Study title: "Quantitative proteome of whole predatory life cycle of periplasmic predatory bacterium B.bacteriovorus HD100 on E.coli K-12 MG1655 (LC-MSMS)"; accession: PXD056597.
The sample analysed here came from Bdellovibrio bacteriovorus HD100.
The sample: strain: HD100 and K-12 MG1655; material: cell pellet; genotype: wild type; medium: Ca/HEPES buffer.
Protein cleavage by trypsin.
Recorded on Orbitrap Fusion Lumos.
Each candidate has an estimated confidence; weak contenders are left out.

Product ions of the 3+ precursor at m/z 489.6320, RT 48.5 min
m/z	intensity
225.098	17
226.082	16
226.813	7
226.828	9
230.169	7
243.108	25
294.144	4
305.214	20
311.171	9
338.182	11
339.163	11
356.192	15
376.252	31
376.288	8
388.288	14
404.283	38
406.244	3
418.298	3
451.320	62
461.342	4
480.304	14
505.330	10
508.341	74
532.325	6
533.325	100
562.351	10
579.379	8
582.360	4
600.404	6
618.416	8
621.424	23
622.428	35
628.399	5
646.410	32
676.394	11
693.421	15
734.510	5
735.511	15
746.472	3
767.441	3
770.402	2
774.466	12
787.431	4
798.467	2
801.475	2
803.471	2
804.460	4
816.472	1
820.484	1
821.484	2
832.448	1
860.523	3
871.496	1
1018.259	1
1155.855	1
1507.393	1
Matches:
1. (+304.21)-VELQNQK(+304.21): 0.99
Modifications: a TMTpro tag on the N-terminus and a TMTpro tag on K7 | Elemental formula: C52[13C]14H113N13[15N]4O19 | Monoisotopic mass: 1465.8750 Da | Cleavages seen: 6 of 6 | From protein: Ribose 5-phosphate isomerase B (rpiB, Q6MLK0) | Observed mass: 1465.874 Da | Order taken from the database: none
Labelled peaks: {"451.320": "y_1", "579.379": "y_2", "693.421": "y_3", "821.484": "y_4", "404.283": "b_1", "533.325": "b_2", "646.410": "b_3", "774.466": "b_4", "562.351": "y_2-NH3", "676.394": "y_3-NH3", "803.471": "y_4-H2O", "804.460": "y_4-NH3", "628.399": "b_3-H2O", "376.288": "a_1", "505.330": "a_2", "618.416": "a_3", "746.472": "a_4", "243.108": "internal-QN", "356.192": "internal-LQN", "305.214": "intact tag"}